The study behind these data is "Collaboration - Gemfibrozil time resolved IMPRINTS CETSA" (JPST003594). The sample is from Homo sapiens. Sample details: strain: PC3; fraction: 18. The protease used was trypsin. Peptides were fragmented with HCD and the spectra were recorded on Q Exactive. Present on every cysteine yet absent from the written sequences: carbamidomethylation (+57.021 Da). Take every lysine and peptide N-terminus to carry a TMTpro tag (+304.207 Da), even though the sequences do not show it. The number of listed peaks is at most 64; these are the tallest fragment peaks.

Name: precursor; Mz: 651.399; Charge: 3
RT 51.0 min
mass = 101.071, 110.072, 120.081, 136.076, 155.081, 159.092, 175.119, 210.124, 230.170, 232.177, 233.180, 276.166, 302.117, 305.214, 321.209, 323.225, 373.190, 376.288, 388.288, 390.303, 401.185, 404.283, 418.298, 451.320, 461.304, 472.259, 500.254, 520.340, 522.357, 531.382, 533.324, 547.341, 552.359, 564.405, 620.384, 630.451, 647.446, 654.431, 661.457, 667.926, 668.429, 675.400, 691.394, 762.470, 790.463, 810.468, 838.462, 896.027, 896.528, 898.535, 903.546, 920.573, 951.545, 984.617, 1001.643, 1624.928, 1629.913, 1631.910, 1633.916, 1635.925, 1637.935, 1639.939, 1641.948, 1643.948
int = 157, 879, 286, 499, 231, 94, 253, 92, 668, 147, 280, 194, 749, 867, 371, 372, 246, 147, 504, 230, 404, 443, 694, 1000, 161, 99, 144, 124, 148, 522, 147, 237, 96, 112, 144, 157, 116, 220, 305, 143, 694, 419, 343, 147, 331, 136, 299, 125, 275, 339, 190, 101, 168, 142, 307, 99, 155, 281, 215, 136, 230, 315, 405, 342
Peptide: LEQYIPSRPLK
P(correct): 99%
Modifications: only the fixed ones | Theoretical neutral mass: 1951.1752 Da | Bonds covered: 8 of 10 | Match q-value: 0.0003 | Protein match: Choline/ethanolamine kinase (CHKB, Q9Y259) | Organism: Homo sapiens | Precursor neutral mass: 1951.175 Da | Residues the ladder does not order: P6-R8
Fragment matches: 101.071 Q immonium | 136.076 Y immonium | 305.214 whole tag | 390.303 a1 | 418.298 b1 | 451.320 y1 | 547.341 b2 | 564.405 y2 | 661.457 y3 | 675.400 b3 | 810.468 a4 | 838.462 b4 | 951.545 b5 | 984.617 y6-NH3 | 1001.643 y6